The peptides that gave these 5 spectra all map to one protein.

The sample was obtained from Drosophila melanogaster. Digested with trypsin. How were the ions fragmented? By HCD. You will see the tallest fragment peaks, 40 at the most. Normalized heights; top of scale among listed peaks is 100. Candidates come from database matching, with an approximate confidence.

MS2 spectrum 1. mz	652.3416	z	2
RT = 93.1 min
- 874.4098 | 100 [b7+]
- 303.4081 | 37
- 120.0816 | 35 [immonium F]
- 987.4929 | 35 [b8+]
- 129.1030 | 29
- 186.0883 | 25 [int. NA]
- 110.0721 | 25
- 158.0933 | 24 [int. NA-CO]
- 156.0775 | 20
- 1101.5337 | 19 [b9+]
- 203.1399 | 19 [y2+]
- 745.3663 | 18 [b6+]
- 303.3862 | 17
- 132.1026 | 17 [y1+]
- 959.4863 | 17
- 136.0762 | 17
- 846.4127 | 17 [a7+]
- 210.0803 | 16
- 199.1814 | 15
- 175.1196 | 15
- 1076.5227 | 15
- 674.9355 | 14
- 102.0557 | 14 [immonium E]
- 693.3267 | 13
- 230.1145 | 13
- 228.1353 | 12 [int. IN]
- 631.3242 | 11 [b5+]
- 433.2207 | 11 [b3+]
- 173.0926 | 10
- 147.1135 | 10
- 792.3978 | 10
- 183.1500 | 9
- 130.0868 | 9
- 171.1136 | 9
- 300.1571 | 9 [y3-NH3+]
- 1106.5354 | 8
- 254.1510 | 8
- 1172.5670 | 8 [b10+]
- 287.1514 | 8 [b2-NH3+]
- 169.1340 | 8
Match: FREPTNEINAL 0.99

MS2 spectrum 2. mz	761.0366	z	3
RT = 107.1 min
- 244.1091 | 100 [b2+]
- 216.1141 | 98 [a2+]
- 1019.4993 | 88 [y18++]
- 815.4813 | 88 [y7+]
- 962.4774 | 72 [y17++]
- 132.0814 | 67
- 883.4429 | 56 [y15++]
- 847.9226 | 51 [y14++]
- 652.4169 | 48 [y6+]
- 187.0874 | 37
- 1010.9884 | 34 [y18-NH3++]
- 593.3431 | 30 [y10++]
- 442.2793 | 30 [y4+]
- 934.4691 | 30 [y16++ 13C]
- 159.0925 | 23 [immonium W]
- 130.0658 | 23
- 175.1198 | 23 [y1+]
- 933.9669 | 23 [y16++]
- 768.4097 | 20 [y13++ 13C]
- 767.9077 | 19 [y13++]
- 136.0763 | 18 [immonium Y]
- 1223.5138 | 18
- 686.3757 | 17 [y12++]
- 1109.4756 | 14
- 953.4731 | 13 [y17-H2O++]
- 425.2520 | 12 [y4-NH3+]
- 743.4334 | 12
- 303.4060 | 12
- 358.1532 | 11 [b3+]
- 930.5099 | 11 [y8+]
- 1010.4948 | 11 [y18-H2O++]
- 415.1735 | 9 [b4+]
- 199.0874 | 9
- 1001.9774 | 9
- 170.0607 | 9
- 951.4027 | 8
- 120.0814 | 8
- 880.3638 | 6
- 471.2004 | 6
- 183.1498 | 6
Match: GWNGTAC[Carbamidomethyl]YADRVDYPLPAVR 0.99

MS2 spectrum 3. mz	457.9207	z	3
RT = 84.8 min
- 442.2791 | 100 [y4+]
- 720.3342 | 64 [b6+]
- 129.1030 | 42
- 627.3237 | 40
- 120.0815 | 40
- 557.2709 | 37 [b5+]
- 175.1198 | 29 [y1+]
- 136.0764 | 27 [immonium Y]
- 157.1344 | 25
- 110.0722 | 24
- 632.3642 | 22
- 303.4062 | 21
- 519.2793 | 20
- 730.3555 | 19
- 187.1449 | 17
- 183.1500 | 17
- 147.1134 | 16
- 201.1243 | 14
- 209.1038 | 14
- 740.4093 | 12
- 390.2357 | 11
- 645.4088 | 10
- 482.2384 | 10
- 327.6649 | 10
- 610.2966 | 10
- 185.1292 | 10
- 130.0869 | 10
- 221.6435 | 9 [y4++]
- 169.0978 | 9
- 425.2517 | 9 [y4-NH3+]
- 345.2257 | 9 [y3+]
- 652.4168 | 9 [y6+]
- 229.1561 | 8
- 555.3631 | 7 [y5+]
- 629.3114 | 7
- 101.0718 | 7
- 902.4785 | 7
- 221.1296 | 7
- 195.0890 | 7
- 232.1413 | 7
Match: ADRVDYPLPAVR 0.99

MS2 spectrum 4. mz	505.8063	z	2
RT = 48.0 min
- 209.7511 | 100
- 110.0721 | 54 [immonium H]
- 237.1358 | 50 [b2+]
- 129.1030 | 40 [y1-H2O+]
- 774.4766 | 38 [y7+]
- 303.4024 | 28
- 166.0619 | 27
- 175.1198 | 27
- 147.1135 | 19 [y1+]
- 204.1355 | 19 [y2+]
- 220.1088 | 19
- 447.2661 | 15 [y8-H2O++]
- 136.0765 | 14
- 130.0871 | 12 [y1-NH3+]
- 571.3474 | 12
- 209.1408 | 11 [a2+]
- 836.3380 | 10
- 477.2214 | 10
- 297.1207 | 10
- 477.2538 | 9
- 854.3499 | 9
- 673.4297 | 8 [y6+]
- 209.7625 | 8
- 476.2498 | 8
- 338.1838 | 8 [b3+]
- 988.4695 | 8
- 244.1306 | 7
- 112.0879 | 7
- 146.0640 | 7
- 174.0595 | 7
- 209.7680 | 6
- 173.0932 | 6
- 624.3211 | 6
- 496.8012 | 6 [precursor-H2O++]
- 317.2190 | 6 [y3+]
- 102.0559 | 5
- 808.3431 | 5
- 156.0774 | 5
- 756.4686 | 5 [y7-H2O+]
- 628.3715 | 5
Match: VHTLDKIGK 0.99

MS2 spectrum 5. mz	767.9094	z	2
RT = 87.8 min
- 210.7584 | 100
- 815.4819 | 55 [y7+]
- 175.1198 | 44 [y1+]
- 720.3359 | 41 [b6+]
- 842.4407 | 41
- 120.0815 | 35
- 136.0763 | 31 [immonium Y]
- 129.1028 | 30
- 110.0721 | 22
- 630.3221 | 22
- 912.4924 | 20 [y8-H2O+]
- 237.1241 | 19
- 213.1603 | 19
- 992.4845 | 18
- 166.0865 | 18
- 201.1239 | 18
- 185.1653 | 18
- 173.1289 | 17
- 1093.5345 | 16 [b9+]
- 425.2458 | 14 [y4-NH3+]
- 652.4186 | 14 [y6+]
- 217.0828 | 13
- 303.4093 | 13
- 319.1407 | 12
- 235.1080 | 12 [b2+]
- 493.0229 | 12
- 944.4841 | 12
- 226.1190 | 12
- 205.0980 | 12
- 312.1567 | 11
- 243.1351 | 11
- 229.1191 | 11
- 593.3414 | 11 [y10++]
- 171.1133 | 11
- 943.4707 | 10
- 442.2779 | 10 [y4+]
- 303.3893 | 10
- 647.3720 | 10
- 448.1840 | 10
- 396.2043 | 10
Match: YADRVDYPLPAVR 0.99

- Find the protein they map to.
  Cytochrome c oxidase subunit 4 (COX4, Q9VIQ8).

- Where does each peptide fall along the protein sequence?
  VHTLDKIGK (30-38), GWNGTACYADRVDYPLPAVR (45-64), YADRVDYPLPAVR (52-64), ADRVDYPLPAVR (53-64), FREPTNEINAL (65-75).

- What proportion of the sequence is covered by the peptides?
  40 of 182 amino acid residues (22%).